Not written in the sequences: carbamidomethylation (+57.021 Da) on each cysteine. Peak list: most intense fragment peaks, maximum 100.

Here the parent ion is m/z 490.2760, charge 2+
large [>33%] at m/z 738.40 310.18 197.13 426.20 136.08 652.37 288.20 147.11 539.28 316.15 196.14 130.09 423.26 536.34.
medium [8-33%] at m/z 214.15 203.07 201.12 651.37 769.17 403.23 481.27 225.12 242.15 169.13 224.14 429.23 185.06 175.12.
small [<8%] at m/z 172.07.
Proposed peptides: {"QISDILYK": 0.99}
Modifications: none; Chemical formula: C45H74N10O14; Mass error: -1.2 ppm; Explained intensity: 77%; Backbone bonds with an ion: 6 of 7; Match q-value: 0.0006; Taxon: Mus musculus; Precursor neutral mass: 978.537 Da; Stretches of unproven order: Q1-I2
Peak assignments: y1-NH3 130.09, immonium Y 136.08, y1 147.11, int. SD-H2O 185.06, int. IS 201.12, int. SD 203.07, a2 214.15, b2-H2O 224.14, b2-NH3 225.12, b2 242.15, y2 310.18, int. ISD 316.15, y3 423.26, b4-H2O 426.20, int. ISDI 429.23, parent-H2O++ 481.27, y4 536.34, b5-H2O 539.28, y5 651.37, b6-H2O 652.37, y6 738.40

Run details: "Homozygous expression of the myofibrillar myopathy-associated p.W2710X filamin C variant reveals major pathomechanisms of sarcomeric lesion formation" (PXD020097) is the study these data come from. The sample derives from Mus musculus. Sample conditions: material: soleus muscle fiber sarcoplasm, laser-microdissected; extract: tryptic digest. Protease for the digest: trypsin. MS instrument: Q Exactive.